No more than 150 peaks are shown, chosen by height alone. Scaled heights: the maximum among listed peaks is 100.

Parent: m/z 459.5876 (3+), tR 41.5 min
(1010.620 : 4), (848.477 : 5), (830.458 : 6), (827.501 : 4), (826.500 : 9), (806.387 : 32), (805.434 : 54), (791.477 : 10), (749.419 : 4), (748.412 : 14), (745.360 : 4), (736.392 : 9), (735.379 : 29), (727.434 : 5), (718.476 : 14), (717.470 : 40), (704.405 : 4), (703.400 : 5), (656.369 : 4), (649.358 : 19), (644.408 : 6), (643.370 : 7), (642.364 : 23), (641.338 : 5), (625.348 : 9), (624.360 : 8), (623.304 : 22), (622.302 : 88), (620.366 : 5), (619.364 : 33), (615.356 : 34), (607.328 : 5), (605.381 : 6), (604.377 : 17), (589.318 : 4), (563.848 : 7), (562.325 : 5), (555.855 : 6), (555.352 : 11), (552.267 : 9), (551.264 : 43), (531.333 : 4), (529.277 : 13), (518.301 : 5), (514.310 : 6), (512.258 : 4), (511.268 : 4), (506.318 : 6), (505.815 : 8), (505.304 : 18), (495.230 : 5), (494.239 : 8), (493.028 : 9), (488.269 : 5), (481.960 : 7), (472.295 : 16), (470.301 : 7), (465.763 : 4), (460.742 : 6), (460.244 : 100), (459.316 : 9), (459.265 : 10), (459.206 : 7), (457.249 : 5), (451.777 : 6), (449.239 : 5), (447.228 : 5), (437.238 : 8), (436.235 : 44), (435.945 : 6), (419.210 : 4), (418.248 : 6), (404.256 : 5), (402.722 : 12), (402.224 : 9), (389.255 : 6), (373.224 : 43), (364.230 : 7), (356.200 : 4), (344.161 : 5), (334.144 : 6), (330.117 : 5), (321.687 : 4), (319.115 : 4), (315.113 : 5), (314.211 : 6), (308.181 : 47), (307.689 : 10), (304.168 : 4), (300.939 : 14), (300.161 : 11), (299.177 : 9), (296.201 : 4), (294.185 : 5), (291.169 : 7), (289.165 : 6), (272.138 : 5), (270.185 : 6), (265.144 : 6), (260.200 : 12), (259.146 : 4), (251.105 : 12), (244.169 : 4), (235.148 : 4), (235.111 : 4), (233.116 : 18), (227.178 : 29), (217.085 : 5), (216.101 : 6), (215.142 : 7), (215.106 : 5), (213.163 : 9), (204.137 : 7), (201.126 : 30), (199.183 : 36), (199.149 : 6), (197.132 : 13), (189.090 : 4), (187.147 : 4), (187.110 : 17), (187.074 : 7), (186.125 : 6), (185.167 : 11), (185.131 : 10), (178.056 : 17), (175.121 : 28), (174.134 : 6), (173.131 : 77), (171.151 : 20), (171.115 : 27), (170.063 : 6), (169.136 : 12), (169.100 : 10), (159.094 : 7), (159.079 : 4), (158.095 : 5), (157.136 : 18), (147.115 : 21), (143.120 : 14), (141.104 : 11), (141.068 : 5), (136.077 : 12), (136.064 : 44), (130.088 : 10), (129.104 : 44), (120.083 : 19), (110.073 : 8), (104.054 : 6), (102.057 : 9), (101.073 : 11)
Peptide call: GKNTQLLADFNR
Match confidence: 99%
Modified residues: none
Precursor mass error: +14.6 ppm
Share of listed intensity explained: 23%
Source protein: / Glutamine transport system permease protein GlnP (TC 3.A.1.3.2) (C122C_0941, A0A9Q3SYM0)
Neutral mass: 1375.741 Da
Residues the ladder does not order: G1-K2, N3-Q5
Peaks accounted for: 175.121: y1, 289.165: y2, 436.235: y3, 551.264: y4, 622.302: y5, 735.379: y6, 848.477: y7, 186.125: b2, 529.277: b5, 265.144: b5 2+, 642.364: b6, 321.687: b6 2+, 826.500: b8, 158.095: y1-NH3, 272.138: y2-NH3, 419.210: y3-NH3, 830.458: y7-H2O, 169.100: b2-NH3, 511.268: b5-H2O, 512.258: b5-NH3, 624.360: b6-H2O, 625.348: b6-NH3, 334.144: ADF internal, 344.161: NTQ internal, 457.249: NTQL internal, 101.073: immonium Q, 120.083: immonium F, 437.238: y3 iso1, 552.267: y4 iso1, 623.304: y5 iso1, 643.370: b6 iso1, 827.501: b8 iso1
Probably mixed in: LGEFVPTR/2 at m/z 459.77, with 171.115: b2, 300.161: b3, 373.224: y3, 447.228: b4, 472.295: y4, 619.364: y5, 748.412: y6, 805.434: y7

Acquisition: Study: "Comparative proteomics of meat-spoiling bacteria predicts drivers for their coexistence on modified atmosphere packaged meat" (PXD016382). The sample: material: bacterial cells; medium: meat simulation medium; time: exponential growth phase. Protease: trypsin. The peptide ions were fragmented by HCD; the mass spectrometer was Q Exactive HF-X.